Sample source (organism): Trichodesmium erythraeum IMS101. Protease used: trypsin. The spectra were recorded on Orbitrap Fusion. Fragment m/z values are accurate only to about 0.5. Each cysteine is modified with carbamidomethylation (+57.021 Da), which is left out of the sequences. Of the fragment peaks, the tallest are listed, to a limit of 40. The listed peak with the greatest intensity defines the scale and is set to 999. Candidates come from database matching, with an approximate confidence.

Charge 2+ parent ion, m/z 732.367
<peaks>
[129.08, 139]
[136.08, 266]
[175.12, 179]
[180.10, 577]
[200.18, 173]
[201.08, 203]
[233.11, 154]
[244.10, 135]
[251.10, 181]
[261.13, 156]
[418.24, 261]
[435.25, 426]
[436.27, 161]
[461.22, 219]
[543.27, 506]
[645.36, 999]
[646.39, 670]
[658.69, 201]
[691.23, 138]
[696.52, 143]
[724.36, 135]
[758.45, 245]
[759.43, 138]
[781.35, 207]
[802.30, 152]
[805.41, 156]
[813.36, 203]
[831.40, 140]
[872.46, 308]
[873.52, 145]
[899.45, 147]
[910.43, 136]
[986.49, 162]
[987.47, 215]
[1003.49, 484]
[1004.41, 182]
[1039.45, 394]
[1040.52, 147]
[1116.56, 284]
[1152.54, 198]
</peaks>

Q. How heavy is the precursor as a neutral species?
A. 1462.719 Da, where the mass equals 2 times (m/z − 1.00728).

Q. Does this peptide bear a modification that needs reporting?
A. No, nothing to report.

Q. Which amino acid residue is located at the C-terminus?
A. Arginine (R).

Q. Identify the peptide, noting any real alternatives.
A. YGQENNIPLPYR
How sure: 0.99
Also possible: none close

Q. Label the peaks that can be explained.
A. y1 at 175.12 | y3 at 435.25 | y5 at 645.36 | y6 at 758.45 | y7 at 872.46 | y8 at 986.49 | y3-NH3 at 418.24 | b4-NH3 at 461.22 | b7-NH3 at 802.30 | b8-NH3 at 899.45 | y3 isotope at 436.27 | y6 isotope at 759.43 | y7 isotope at 873.52

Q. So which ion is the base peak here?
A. The ion y5 accounts for m/z 645.36: the last 5 residues (PLPYR), charge 1+.

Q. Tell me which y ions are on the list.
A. y1, y3, y5, y6, y7 and y8.

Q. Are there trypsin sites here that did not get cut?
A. No site was missed.